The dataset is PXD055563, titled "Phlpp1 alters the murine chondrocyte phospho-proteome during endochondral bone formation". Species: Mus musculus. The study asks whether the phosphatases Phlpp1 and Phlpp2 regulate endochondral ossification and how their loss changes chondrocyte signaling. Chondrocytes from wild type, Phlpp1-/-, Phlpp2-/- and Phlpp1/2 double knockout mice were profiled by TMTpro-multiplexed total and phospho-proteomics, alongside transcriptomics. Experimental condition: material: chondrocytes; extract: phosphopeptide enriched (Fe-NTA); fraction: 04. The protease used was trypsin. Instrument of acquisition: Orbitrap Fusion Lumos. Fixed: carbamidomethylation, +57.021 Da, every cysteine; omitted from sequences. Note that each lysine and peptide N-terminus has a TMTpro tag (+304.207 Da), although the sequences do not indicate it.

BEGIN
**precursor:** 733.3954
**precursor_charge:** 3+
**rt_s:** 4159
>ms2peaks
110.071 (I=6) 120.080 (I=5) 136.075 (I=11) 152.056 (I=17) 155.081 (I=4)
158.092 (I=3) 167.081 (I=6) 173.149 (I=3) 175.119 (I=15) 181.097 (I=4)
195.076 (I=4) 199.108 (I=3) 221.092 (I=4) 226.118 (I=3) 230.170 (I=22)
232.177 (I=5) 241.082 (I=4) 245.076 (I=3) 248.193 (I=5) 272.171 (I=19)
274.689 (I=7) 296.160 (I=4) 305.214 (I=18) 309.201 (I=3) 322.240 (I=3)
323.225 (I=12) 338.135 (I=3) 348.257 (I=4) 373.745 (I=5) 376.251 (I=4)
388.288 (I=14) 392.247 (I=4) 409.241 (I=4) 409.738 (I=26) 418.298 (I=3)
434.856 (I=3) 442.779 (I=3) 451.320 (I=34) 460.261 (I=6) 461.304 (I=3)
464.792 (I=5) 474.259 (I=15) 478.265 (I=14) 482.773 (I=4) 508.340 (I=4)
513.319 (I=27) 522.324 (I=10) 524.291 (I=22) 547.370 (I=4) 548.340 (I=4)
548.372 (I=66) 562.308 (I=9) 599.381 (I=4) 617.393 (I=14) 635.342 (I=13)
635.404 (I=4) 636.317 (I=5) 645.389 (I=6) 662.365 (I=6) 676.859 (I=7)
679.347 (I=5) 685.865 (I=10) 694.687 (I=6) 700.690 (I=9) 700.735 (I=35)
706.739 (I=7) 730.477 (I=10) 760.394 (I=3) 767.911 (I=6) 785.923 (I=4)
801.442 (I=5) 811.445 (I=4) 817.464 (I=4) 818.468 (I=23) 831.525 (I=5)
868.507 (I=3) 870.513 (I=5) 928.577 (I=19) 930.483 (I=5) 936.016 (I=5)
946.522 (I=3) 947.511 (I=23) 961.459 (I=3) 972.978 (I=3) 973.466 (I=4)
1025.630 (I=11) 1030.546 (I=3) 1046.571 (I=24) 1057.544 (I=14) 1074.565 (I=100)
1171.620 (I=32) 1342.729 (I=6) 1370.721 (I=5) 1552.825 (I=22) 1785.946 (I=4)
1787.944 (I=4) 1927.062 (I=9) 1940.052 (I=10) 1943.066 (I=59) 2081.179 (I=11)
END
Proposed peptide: RLEDEQPPTLS(ph)PK
Probability correct: 0.98
Not ruled out: -
Modified residues: phosphorylation on S11
Calculated mass: 2197.1641 Da
Intensity explained: 40%
Bond coverage: 7 of 12
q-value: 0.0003
Taxon: Mus musculus
Neutral mass: 2197.164 Da
Assignments: [(274.689, "y2²⁺"), (296.160, "internal PPT"), (305.214, "intact tag"), (309.201, "y3-H3PO4²⁺"), (409.241, "internal PPTL"), (409.738, "b4²⁺"), (451.320, "y1"), (464.792, "y6-H3PO4²⁺"), (474.259, "b5²⁺"), (513.319, "y7-H3PO4²⁺"), (548.372, "y2"), (562.308, "y7²⁺"), (617.393, "y3-H3PO4"), (635.342, "b8²⁺"), (676.859, "b9-H2O²⁺"), (685.865, "b9²⁺"), (700.735, "p-H3PO4³⁺"), (730.477, "y4-H3PO4"), (801.442, "b4-NH3"), (818.468, "b4"), (831.525, "y5-H3PO4"), (928.577, "y6-H3PO4"), (930.483, "b5-NH3"), (947.511, "b5"), (1025.630, "y7-H3PO4"), (1342.729, "a9"), (1370.721, "b9"), (1552.825, "b11-H3PO4")]